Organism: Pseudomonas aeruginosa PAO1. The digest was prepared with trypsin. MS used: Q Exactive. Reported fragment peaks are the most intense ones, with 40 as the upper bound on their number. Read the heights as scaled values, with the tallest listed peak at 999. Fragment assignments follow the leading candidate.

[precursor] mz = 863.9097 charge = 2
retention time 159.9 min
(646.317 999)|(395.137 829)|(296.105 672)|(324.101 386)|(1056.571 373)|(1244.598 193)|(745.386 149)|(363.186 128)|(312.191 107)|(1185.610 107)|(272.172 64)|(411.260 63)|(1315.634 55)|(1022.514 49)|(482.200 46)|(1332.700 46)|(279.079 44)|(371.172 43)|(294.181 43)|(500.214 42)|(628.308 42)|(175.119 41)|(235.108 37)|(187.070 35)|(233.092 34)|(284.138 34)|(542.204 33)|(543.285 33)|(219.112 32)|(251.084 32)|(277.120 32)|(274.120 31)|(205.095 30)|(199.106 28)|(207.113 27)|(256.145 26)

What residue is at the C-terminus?
K, lysine.

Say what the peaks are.
363.186 y3; 646.317 y5; 745.386 y6; 1056.571 y9; 1185.610 y10; 324.101 b2; 395.137 b3; 542.204 b4; 628.308 y5-H2O; 296.105 a2; 199.106 int(PT); 207.113 int(YA-CO); 219.112 int(AF); 235.108 int(YA); 256.145 int(PW-CO); 274.120 int(WS); 277.120 int(FE); 284.138 int(PW); 294.181 int(PTI-H2O); 312.191 int(PTI); 371.172 int(PWS); 411.260 int(PTIV); 500.214 int(PWSE)

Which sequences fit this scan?
1. C(cam)YAFEPTIVPWSEK (99%)

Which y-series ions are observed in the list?
y3, y5, y6, y9 and y10.

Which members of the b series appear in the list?
b2, b3 and b4.

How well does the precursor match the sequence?
A theoretical m/z of 863.9109 puts the error at -1.4 ppm.

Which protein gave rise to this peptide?
Thiol:disulfide interchange protein DsbA (dsbA, P0C2B2), residues 59 to 72.